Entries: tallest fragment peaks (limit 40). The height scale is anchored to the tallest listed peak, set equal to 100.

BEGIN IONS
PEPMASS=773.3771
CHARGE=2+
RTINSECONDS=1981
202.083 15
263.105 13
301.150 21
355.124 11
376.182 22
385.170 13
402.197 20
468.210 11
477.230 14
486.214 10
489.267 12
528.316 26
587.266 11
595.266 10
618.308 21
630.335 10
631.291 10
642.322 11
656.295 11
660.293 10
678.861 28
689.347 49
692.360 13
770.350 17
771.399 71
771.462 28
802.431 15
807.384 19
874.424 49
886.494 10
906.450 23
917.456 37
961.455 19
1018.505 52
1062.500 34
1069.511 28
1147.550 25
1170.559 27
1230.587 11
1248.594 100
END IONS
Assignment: FDITYVDTNSDKK [0.99]
Formula: C68H104N16O25; Theoretical neutral mass: 1544.7359 Da; Bond coverage: 6 of 12; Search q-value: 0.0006; Order taken from the database: F1-D2, T8-K13
Matched peaks: [(263.11, "b2"), (376.18, "b3"), (477.23, "b4"), (642.32, "y11^2"), (692.36, "y6"), (807.38, "y7"), (906.45, "y8"), (1069.51, "y9"), (1170.56, "y10")]

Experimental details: The sample originates from Arabidopsis thaliana. Recorded for this sample: extract: IgG bead affinity purification, in-gel tryptic digest. Digestion of the proteins employed trypsin. Instrument: maXis.